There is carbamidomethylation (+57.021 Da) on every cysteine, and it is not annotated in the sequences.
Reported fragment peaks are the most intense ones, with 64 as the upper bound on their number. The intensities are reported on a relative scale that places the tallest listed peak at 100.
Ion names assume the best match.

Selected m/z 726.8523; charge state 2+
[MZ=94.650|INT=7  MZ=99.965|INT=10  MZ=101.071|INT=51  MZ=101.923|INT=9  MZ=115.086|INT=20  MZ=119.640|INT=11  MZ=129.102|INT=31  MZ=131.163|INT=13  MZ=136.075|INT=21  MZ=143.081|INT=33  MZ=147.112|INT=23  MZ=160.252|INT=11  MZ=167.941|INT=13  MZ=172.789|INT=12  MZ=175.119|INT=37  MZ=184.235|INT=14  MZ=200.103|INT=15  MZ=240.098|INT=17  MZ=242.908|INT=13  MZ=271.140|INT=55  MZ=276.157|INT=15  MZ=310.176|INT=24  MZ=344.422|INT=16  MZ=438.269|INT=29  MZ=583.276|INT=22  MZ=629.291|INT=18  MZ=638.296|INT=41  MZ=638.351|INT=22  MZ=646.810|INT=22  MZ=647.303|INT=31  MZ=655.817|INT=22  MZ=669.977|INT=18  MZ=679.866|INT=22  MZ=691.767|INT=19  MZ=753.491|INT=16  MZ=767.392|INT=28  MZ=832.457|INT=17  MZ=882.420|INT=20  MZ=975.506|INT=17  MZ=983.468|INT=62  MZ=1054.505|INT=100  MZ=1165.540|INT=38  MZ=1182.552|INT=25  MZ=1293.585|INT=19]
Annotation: y(1) = 147.112; y(2) = 310.176; y(3) = 438.269; y(5) = 638.351; y(6) = 767.392; y(7) = 882.420; y(8) = 983.468; y(9) = 1054.505; y(10) = 1182.552; y(11)^2 = 655.817; b(2) = 143.081; b(3) = 271.140; y(1)-H2O = 129.102; y(10)-NH3 = 1165.540; y(10)-NH3^2 = 583.276; y(11)-NH3 = 1293.585; y(11)-H2O^2 = 646.810; y(11)-NH3^2 = 647.303; a(2) = 115.086; internal-AQ = 200.103; imm. Q = 101.071; imm. Y = 136.075
Peptide: AAQQATDEAEKYK (0.99)
Theoretical neutral mass: 1451.6892 Da | Matched intensity: 66% | Residues whose order the peaks leave open: A9-E10

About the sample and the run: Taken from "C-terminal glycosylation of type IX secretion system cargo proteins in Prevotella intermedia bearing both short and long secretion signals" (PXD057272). Taxonomy: Prevotella intermedia ATCC 25611 = DSM 20706. Protease: trypsin. The spectra were recorded on Orbitrap Fusion Lumos.